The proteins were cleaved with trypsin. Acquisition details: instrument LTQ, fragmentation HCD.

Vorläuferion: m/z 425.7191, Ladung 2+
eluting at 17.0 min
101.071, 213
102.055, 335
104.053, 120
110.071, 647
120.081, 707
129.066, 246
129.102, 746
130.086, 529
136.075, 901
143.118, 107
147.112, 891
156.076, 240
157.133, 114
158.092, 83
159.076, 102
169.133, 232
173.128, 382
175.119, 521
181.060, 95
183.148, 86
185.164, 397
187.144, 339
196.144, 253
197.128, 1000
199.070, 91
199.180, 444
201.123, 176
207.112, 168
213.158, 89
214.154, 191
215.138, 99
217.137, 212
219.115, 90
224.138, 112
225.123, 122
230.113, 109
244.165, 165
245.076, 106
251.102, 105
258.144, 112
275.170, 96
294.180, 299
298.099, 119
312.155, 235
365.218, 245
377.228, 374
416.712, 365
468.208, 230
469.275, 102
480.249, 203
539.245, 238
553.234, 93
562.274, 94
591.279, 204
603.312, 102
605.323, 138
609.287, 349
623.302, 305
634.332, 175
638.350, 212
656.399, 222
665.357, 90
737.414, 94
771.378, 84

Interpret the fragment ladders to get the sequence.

From precursor m/z 425.7191 and charge 2+, the neutral mass comes to 849.424 Da.

From the C-terminus, the y series, with water plus one proton (19.018) as its origin:
y1 147.112: +128.094 = K
y2 294.180: +147.068 = F
y3 365.218: +71.038 = A
y4 480.249: +115.031 = D
y5 609.287: +129.038 = E
Subtracting the last y ion from MH+: 241.14 = tentatively L/I + Q, order unknown

Sequence with mass gaps: [gap 241.14]EDAFK.

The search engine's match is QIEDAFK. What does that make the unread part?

QI accounts for the 241.14 gap (calc. 241.143).
Total: 849.423 Da calculated, 849.424 Da from the precursor.

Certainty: confident, 99%
Assignments: 147.112 is y1 | 129.102 is y1-18 | 120.081 is immonium F | 130.086 is y1-17 | 416.712 is prec-18(2+) | 609.287 is y5 | 102.055 is immonium E | 294.180 is y2 | 365.218 is y3 | 539.245 is b5-18 | 468.208 is b4-18 | 101.071 is a1 | 591.279 is y5-18 | 480.249 is y4 | 214.154 is a2 | 225.123 is b2-17 | 224.138 is b2-18